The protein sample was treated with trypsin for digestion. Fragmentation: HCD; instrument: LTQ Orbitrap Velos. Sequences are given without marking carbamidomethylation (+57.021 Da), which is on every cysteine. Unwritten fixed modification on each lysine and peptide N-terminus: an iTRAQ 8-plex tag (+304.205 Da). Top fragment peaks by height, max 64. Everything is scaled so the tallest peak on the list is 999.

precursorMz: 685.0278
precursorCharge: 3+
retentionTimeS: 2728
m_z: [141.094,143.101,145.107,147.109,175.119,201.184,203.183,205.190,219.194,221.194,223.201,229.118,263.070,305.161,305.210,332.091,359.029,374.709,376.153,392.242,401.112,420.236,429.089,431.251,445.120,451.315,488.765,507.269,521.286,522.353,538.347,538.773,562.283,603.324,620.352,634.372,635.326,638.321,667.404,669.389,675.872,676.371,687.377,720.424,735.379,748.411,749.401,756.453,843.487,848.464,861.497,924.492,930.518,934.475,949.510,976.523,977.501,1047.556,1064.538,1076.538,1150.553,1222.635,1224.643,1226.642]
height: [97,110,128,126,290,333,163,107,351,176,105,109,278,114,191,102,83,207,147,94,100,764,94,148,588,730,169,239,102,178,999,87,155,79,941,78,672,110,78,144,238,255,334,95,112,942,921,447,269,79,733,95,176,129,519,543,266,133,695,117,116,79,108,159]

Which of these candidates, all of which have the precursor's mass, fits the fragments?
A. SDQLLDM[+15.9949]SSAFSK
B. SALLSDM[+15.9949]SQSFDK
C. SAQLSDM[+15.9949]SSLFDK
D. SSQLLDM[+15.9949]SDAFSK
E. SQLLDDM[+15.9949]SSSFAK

A, peptide SDQLLDM[+15.9949]SSAFSK. Matched ions (b and y): 11 for A, 2 for B, 2 for C, 5 for D and 8 for E.

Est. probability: 99%
Annotated peaks: 451.315 is y1, 538.347 is y2, 756.453 is y4, 843.487 is y5, 930.518 is y6, 392.242 is b1, 507.269 is b2, 635.326 is b3, 748.411 is b4, 861.497 is b5, 976.523 is b6, 667.404 is y3-H2O, 720.424 is a4, 376.153 is internal LDM[+15.9949], 305.210 is intact tag
Apparently also in the isolation window: DTIDQGLFR, charge 2, m/z 684.87; its peaks: 175.119 is y1, 521.286 is b2, 620.352 is y5, 634.372 is b3, 735.379 is y6, 749.401 is b4, 848.464 is y7, 934.475 is b6, 949.510 is y8, 1047.556 is b7